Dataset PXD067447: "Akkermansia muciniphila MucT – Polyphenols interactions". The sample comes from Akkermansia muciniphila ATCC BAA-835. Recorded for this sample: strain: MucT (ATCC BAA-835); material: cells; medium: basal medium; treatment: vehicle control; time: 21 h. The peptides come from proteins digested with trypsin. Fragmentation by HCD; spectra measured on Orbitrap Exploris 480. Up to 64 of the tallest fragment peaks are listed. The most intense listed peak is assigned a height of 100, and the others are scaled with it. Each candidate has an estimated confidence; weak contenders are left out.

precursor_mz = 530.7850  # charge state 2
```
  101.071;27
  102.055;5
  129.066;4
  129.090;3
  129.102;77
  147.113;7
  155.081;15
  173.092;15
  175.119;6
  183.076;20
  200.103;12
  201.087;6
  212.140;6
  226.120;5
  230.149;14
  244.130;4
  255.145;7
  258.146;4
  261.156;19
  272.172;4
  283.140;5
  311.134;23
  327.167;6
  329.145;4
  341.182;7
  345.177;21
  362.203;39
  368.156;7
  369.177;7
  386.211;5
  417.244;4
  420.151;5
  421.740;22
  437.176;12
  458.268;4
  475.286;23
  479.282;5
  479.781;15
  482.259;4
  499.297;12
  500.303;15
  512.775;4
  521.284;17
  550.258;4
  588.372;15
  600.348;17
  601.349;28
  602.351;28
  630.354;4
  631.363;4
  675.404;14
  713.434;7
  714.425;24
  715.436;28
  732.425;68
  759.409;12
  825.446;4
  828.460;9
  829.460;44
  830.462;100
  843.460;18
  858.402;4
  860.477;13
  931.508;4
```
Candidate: EAQGSLLTNK
Match probability: 99%
Mods: none
Chemical formula: C44H77N13O17
Calculated monoisotopic mass: 1059.5560 Da
Bond coverage: 8 of 9
Source protein: Serine hydroxymethyltransferase (glyA, B2UM06)
Location: 190-199
Species: Akkermansia muciniphila
Precursor neutral mass: 1059.555 Da
Peaks accounted for:
mz,ion
101.07,Imm-Q
102.06,a1
129.10,y1-H2O
147.11,y1
173.09,a2
183.08,b2-H2O
201.09,b2
244.13,y2-NH3
258.15,GSL internal
261.16,y2
311.13,b3-H2O
329.15,b3
345.18,y3-NH3
362.20,y3
368.16,b4-H2O
421.74,y8-H2O(2+)
475.29,y4
588.37,y5
675.40,y6
732.43,y7
843.46,y8-NH3
860.48,y8
Probably co-isolated: TKDITGGLPR, charge 2, m/z 529.30; its peaks: y1 175.12, b2 230.15, y2 272.17, y5 499.30, y6 600.35, y7 713.43, y8 828.46